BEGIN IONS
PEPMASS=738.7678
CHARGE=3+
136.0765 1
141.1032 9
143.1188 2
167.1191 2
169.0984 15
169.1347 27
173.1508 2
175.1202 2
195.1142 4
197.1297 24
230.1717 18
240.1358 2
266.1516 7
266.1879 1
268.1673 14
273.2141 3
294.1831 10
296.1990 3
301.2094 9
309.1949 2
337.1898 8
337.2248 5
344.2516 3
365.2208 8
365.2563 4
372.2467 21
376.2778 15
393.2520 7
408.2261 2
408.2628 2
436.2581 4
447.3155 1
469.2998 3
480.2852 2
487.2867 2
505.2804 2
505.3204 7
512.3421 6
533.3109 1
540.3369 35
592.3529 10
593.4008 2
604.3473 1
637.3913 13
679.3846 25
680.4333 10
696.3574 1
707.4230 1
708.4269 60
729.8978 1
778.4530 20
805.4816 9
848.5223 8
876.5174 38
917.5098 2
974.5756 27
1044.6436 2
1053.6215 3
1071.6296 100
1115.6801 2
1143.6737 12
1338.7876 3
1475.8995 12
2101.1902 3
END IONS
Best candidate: (tmt)-AAPAPAPAPVAPPVVSSEK(tmt)
Probability correct: 0.99
Modified residues: a TMT 6/10/11-plex tag on the N-terminus and a TMT 6/10/11-plex tag on K19
Chemical formula: C96[13C]8H170N22[15N]2O28
Calculated monoisotopic mass: 2213.2825 Da
Mass error: -0.4 ppm
Matched intensity: 92%
Backbone bonds with an ion: 15 of 18
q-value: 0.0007
Protein match: OmpA family protein (H16_A0788, Q0KDI6)
Location: 75-93
Organism: Cupriavidus necator
Specificity: one end was not made by the enzyme
Ions assigned:
| m/z | ion |
|---|---|
| 141.10 | internal-AP-28 |
| 167.12 | internal-PP-28 |
| 169.10 | internal-AP |
| 169.13 | internal-PV-28 |
| 195.11 | internal-PP |
| 197.13 | internal-PV |
| 230.17 | whole tag |
| 240.14 | internal-APA |
| 266.15 | internal-PAP |
| 268.17 | internal-APV |
| 273.21 | a1 |
| 294.18 | internal-PPV |
| 296.20 | internal-PVV |
| 301.21 | b1 |
| 337.19 | internal-APAP |
| 344.25 | a2 |
| 365.22 | internal-PAPV |
| 372.25 | b2 |
| 376.28 | y1 |
| 393.25 | internal-PPVV |
| 436.26 | internal-PAPVA |
| 469.30 | b3 |
| 480.29 | internal-PPVVS |
| 505.28 | internal-PAPAPA |
| 505.32 | y2 |
| 512.34 | a4 |
| 533.31 | internal-PAPAPV |
| 540.34 | b4 |
| 592.35 | y3 |
| 637.39 | b5 |
| 679.38 | y4 |
| 680.43 | a6 |
| 708.43 | b6 |
| 778.45 | y5 |
| 805.48 | b7 |
| 848.52 | a8 |
| 876.52 | b8 |
| 974.58 | y7 |
| 1053.62 | y8-18 |
| 1071.63 | y8 |
| 1115.68 | a11 |
| 1143.67 | b11 |
| 1338.79 | y11 |

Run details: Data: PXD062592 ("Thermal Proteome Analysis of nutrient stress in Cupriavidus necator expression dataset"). Species: Cupriavidus necator H16. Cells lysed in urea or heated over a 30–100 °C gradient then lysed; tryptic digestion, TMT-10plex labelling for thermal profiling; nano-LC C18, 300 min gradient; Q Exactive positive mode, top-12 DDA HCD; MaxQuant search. The sample: strain: H16; material: cells. The sample was digested using trypsin. For these measurements the instrument was Q Exactive. Processing: isotope clusters collapsed and converted to charge 1; other peaks left as measured.